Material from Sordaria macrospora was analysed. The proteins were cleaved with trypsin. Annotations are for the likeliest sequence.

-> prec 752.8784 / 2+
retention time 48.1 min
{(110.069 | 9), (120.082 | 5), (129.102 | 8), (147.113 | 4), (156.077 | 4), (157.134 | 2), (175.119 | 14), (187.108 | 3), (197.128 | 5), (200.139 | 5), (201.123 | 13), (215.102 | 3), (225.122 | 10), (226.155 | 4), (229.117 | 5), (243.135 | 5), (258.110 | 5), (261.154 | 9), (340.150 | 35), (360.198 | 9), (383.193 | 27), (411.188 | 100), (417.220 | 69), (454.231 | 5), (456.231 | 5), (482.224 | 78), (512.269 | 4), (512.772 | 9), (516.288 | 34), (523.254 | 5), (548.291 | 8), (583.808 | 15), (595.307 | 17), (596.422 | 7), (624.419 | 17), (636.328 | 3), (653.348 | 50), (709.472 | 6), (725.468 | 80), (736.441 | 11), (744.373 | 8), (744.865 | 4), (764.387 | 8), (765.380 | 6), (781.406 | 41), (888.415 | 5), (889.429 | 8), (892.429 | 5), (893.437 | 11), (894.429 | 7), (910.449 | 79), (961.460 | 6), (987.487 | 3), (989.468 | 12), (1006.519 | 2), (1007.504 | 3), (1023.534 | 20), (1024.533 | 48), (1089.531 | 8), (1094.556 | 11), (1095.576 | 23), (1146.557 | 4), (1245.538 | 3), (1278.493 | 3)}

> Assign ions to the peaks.
175.119: y1 +R, 360.198: y3 +GQ, 417.220: y4 +G, 516.288: y5 +V, 653.348: y6 +H, 781.406: y7 +Q, 910.449: y8 +E, 1023.534: y9 +I, 512.269: y9 2+, 225.122: b2 +[-17.0265]-QL, 340.150: b3 +D, 411.188: b4 +A, 482.224: b5 +A, 595.307: b6 +I, 989.468: b9 +EQH, 197.128: a2, 383.193: a4, 454.231: a5, 201.123: internal LD-CO, 229.117: internal LD, 243.135: internal IE, 258.110: internal EQ, 110.069: Imm-H

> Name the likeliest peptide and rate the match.
[-17.0265]-QLDAAIEQHVGGQR
Probability correct: 0.99

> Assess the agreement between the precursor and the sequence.
The m/z calculates to 752.8788, so the error is -0.5 ppm.

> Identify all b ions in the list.
b2, b3, b4, b5, b6 and b9.

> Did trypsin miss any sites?
Zero.